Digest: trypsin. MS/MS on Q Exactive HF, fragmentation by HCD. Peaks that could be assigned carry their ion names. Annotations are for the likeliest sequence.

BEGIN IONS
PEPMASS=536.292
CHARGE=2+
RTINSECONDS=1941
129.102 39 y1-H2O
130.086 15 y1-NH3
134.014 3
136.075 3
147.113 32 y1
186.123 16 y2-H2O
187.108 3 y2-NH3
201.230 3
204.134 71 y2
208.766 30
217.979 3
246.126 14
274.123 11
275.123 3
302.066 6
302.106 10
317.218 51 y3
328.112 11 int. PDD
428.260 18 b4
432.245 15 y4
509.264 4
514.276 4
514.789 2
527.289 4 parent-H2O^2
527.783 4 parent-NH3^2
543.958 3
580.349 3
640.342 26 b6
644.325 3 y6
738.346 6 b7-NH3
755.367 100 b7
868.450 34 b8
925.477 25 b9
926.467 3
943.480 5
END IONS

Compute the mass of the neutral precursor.
Using (m/z − 1.00728) × 2, the mass is 1070.569 Da.

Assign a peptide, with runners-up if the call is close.
RVATPDDLGK (secure)